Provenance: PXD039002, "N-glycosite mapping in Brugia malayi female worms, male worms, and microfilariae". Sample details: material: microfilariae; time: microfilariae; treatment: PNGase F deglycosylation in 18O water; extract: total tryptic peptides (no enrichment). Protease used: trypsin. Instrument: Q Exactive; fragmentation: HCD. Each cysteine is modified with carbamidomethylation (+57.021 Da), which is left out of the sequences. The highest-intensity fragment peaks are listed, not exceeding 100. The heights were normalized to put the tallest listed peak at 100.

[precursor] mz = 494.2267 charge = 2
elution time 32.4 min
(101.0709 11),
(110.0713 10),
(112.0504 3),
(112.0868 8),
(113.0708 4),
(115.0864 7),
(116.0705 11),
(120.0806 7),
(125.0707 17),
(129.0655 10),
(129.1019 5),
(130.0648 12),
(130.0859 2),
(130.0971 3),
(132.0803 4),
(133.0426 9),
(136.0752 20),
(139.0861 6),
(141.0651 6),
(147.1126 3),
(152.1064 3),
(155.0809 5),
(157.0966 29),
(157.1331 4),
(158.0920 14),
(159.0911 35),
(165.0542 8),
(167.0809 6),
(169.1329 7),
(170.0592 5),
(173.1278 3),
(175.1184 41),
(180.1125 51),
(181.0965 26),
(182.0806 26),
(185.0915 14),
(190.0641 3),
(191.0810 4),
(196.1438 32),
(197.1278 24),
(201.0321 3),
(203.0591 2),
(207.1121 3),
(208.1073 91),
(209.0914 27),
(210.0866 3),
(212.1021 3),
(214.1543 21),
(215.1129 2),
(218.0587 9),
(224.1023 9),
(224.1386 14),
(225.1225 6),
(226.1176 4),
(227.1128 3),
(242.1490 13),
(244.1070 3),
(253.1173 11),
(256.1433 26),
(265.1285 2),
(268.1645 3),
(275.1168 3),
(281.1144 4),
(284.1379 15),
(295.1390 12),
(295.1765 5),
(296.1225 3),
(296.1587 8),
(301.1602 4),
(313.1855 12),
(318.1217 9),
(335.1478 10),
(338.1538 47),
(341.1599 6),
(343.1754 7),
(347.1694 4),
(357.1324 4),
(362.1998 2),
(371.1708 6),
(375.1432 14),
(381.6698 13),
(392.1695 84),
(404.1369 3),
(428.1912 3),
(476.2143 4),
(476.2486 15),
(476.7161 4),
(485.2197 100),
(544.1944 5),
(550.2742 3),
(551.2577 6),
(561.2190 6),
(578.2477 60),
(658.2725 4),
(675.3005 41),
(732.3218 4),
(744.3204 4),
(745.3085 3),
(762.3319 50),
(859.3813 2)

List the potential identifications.
1) QPSPWGCR (0.99)

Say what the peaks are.
101.07: a1; 112.09: imm R-NH3; 133.04: imm C(cam); 157.10: internal PS-CO; 158.09: y1-NH3; 159.09: imm W; 167.08: internal PS-H2O; 175.12: y1; 185.09: internal PS; 190.06: internal GC-CO; 208.11: b2-H2O; 209.09: b2-NH3; 218.06: internal GC; 226.12: b2; 244.11: internal WG; 256.14: internal PW-CO; 281.11: y4-NH3^2+; 284.14: internal PW; 295.14: b3-H2O; 296.12: b3-NH3; 318.12: y2-NH3; 335.15: y2; 338.15: y5^2+; 341.16: internal PWG; 371.17: internal SPW; 375.14: y3-NH3; 381.67: y6^2+; 392.17: y3; 404.14: internal WGC; 428.19: internal SPWG; 485.22: p-H2O^2+; 561.22: y4-NH3; 578.25: y4; 658.27: y5-NH3; 675.30: y5; 744.32: y6-H2O; 745.31: y6-NH3; 762.33: y6; 859.38: y7

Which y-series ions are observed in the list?
y1, y2, y3, y4, y5, y6 and y7.

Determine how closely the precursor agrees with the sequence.
Calc. m/z 494.2269, error -0.4 ppm.

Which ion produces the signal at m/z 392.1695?
m/z 392.1695 is identified as y3, representing the last 3 residues (GCR), charge 1+.

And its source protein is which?
Bm8725 (Bm8725, Q6RCM3), residues 137 to 144.